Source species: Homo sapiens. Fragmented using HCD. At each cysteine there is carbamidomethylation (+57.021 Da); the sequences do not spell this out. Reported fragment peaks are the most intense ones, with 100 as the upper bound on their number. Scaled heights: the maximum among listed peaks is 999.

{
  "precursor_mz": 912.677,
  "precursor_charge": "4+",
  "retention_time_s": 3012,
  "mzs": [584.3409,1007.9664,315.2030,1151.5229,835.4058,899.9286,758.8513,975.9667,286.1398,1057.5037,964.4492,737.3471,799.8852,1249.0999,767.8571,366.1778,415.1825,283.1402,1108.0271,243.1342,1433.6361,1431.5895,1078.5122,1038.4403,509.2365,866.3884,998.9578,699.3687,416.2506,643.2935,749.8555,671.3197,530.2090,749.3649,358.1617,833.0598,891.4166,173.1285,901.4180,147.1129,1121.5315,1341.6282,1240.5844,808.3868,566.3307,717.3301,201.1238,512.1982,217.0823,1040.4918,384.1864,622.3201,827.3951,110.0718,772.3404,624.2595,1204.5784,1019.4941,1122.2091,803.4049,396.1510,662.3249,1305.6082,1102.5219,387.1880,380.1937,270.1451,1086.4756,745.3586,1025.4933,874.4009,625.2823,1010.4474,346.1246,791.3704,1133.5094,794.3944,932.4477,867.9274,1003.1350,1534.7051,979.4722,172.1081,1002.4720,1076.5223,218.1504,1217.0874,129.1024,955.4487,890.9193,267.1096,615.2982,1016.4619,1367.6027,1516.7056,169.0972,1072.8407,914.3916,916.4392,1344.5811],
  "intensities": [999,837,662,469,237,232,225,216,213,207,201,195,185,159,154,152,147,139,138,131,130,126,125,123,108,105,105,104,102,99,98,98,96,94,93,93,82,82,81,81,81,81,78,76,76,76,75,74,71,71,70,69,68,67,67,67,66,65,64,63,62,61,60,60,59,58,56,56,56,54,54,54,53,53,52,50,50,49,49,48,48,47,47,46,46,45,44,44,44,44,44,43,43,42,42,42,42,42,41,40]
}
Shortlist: {"GDLEDLEEHLPGQTVSEEATGVHMM[+15.9949]QVDPATPAK": 0.65, "GDLEDLEEHLPGQTVSEEATGVHM[+15.9949]MQVDPATPAK": 0.35}
Annotation, taking the likeliest candidate:
  147.1129 y1
  218.1504 y2
  315.2030 y3
  416.2506 y4
  584.3409 y6
  699.3687 y7
  1204.5784 y11
  1341.6282 y12
  671.3197 y12++
  749.3649 y14++
  799.8852 y15++
  835.4058 y16++
  899.9286 y17++
  964.4492 y18++
  1007.9664 y19++
  1057.5037 y20++
  1108.0271 y21++
  1249.0999 y24++
  833.0598 y24+++
  916.4392 y26+++
  1002.4720 y28+++
  1078.5122 y30+++
  1121.5315 y31+++
  286.1398 b3
  415.1825 b4
  530.2090 b5
  643.2935 b6
  772.3404 b7
  1038.4403 b9
  1151.5229 b10
  1305.6082 b12
  717.3301 b13++
  1534.7051 b14
  767.8571 b14++
  129.1024 y1-H2O
  201.1238 y2-NH3
  566.3307 y6-H2O
  791.3704 y15-NH3++
  803.4049 y16-CH4SO++
  867.9274 y17-CH4SO++
  890.9193 y17-H2O++
  891.4166 y17-NH3++
  932.4477 y18-CH4SO++
  955.4487 y18-H2O++
  975.9667 y19-CH4SO++
  998.9578 y19-H2O++
  1025.4933 y20-CH4SO++
  1217.0874 y24-CH4SO++
  1240.5844 y24-NH3++
  512.1982 b5-H2O
  625.2823 b6-H2O
  1133.5094 b10-H2O
  1516.7056 b14-H2O
  758.8513 b14-H2O++
  808.3868 b15-H2O++
  1016.4619 b19-H2O++
  387.1880 a4
  615.2982 a6
  1010.4474 a9
  169.0972 internal PA
  217.0823 internal SE
  243.1342 internal LE
  267.1096 internal EH
  270.1451 internal PAT
  283.1402 internal PGQ
  346.1246 internal SEE
  358.1617 internal DLE
  380.1937 internal EHL
  384.1864 internal PGQT
  396.1510 internal EEH
  509.2365 internal LEEH
  110.0718 imm. H